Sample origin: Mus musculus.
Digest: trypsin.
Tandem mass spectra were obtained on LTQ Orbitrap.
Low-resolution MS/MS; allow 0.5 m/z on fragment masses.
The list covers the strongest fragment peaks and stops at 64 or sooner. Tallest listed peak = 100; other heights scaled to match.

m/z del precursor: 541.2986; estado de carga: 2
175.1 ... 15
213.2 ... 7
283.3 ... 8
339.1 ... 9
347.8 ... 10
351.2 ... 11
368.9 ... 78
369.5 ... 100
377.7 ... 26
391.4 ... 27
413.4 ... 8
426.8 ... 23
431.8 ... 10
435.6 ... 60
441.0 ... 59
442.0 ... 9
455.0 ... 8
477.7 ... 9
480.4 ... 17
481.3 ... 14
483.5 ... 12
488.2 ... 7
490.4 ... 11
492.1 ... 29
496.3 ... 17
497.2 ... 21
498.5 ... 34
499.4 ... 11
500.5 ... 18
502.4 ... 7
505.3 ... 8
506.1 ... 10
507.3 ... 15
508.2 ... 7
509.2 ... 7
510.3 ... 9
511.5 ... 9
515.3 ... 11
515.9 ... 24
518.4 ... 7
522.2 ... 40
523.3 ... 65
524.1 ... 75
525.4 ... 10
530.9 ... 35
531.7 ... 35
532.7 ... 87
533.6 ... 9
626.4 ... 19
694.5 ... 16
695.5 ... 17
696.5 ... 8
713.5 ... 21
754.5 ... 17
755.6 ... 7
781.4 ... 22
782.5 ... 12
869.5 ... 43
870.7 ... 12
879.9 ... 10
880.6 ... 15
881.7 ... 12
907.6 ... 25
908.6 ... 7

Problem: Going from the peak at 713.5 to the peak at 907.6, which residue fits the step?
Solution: The spacing of 194.1 matches histidine (H) with carbamidomethylation, whose residue mass is 194.1.

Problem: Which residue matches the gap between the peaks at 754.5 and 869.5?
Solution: The spacing comes out at 115.0. That corresponds to aspartate (D), residue mass 115.0.

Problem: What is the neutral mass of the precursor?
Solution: From (m/z − 1.00728) × 2 we get 1080.583 Da.

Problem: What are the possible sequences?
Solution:
1. VLDQKEH[Carbamidomethyl]R (confidence 0.90)

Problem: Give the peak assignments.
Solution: y1 at 175.1, y3 at 498.5, y4 at 626.4, y5 at 754.5, y6 at 869.5, y6 2+ at 435.6, y7 2+ at 492.1, b2 at 213.2, b6 at 713.5, b7 at 907.6, y3-H2O at 480.4, b6-H2O at 695.5, parent-H2O 2+ at 532.7, y3 isotope at 499.4, y5 isotope at 755.6, y6 isotope at 870.7, b7 isotope at 908.6

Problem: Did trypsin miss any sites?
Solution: Missed after K5; count 1.

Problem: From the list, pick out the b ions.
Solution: b2, b6 and b7.

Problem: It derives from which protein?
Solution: Heterogeneous nuclear ribonucleoprotein A/B (Hnrnpab, Q99020), residues 132 to 139.

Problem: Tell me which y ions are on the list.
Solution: y1, y3, y4, y5, y6 and y7.